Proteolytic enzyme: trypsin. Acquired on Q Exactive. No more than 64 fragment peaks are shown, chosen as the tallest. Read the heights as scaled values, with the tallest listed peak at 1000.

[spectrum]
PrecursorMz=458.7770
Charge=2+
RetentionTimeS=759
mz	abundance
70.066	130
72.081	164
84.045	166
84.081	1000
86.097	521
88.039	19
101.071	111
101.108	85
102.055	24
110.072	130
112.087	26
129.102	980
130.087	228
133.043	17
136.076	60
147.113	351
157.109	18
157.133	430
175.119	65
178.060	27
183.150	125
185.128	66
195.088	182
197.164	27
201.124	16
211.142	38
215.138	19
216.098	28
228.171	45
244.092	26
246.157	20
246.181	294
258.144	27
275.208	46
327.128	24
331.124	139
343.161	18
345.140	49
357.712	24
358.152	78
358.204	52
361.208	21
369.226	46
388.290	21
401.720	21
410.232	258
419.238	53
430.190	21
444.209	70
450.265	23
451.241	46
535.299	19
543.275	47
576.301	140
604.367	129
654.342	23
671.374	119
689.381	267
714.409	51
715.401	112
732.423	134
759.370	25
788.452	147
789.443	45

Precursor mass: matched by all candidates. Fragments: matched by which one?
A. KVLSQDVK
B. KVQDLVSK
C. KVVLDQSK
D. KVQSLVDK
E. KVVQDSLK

Candidate A. b and y ion matches: 8 for A, 4 for B, 4 for C, 5 for D and 4 for E.

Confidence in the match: 99%
Ion assignments:
72.081 → imm(V)
84.045 → imm(Q-NH3)
84.081 → imm(K-NH3)
86.097 → imm(L/I)
88.039 → imm(D)
101.071 → imm(Q)
101.108 → a1
129.102 → y1-H2O
130.087 → y1-NH3
147.113 → y1
211.142 → b2-NH3
228.171 → b2
246.181 → y2
331.124 → int. SQD
343.161 → int. QDV
361.208 → y3
430.190 → int. SQDV
444.209 → int. LSQD
450.265 → parent-NH3++
576.301 → y5
654.342 → b6-NH3
671.374 → b6
689.381 → y6
788.452 → y7